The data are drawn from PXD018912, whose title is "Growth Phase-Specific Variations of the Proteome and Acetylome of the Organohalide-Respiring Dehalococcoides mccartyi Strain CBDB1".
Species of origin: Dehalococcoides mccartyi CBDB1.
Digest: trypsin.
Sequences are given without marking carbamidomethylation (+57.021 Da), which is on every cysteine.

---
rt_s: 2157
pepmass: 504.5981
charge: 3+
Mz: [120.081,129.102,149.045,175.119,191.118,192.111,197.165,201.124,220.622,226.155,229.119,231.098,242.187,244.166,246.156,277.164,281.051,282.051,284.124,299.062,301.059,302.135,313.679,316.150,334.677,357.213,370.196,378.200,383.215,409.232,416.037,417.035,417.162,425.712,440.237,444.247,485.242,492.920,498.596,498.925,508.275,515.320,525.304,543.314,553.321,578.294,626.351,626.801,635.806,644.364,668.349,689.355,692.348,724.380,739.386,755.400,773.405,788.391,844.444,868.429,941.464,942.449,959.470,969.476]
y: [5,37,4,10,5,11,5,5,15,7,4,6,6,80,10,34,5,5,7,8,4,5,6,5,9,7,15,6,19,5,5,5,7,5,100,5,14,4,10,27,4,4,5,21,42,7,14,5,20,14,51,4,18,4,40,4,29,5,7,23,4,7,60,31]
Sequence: KLDSVTEADLGHAR
P(correct): 0.99
Mods: none
Chemical formula: C63H106N20O23
Calculated mass: 1510.7740 Da
Share of listed intensity explained: 79%
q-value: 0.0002
From protein: Chaperonin GroEL (groEL, Q3ZYW8)
Taxon: Dehalococcoides mccartyi
Order taken from the database: none
Annotated peaks: y1 at 175.12; y3²⁺ at 192.11; int. VT at 201.12; y4²⁺ at 220.62; int. LD at 229.12; int. TE at 231.10; b2 at 242.19; y2 at 246.16; y5²⁺ at 277.16; int. DSV-H2O at 284.12; int. DSV at 302.14; b6-H2O²⁺ at 313.68; int. LDS at 316.15; y6²⁺ at 334.68; b3 at 357.21; y7²⁺ at 370.20; b7-H2O²⁺ at 378.20; y3 at 383.22; int. TEAD at 417.16; y8-H2O²⁺ at 425.71; y4 at 440.24; b4 at 444.25; y9²⁺ at 485.24; prec-H2O³⁺ at 498.60; prec-NH3³⁺ at 498.93; a5 at 515.32; b5-H2O at 525.30; b5 at 543.31; y5 at 553.32; y11²⁺ at 578.29; b6-H2O at 626.35; y12-H2O²⁺ at 626.80; y12²⁺ at 635.81; b6 at 644.36; y6 at 668.35; y13²⁺ at 692.35; y7 at 739.39; b7-H2O at 755.40; b7 at 773.41; b8 at 844.44; y8 at 868.43; b9-H2O at 941.46; b9-NH3 at 942.45; b9 at 959.47; y9 at 969.48